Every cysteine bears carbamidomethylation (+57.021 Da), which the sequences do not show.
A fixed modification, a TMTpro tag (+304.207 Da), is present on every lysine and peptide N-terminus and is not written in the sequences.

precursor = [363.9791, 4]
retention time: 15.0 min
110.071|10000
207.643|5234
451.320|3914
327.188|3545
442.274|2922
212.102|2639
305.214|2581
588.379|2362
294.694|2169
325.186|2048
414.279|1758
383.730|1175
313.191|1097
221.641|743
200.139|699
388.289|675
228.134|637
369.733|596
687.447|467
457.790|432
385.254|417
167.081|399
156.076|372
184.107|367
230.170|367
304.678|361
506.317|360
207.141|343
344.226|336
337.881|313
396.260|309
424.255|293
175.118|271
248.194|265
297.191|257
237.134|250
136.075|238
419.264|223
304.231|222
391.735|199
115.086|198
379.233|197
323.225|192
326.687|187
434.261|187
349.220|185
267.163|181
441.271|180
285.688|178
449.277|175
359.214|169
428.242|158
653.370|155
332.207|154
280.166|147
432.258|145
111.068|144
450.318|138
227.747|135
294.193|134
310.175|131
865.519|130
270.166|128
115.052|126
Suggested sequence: HPNLVHK
Chance of being right: 99%
Error: +1.0 ppm; Intensity explained: 73%; Bond coverage: 6 of 6; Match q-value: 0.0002; Observed mass: 1451.887 Da; Order taken from the database: none
Peak identities: [(110.071, "H immonium"), (184.107, "int. PN-CO"), (200.139, "int. NL-CO"), (212.102, "int. PN"), (221.641, "b1(2+)"), (228.134, "int. NL"), (237.134, "int. VH"), (270.166, "b2(2+)"), (294.694, "y2(2+)"), (305.214, "cleaved tag"), (325.186, "int. PNL"), (327.188, "b3(2+)"), (337.881, "y6(3+)"), (344.226, "y3(2+)"), (383.730, "b4(2+)"), (414.279, "a1"), (424.255, "b5-H2O(2+)"), (442.274, "b1"), (449.277, "y5-NH3(2+)"), (451.320, "y1"), (457.790, "y5(2+)"), (506.317, "y6(2+)"), (588.379, "y2"), (653.370, "b3"), (687.447, "y3"), (865.519, "b5")]

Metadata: Source species: Homo sapiens. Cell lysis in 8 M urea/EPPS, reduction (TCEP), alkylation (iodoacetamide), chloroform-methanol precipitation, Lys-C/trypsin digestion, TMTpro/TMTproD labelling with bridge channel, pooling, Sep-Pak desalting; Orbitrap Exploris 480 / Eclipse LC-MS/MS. Sample conditions: material: cells. Cleavage enzyme: trypsin. Method used for fragmentation: HCD.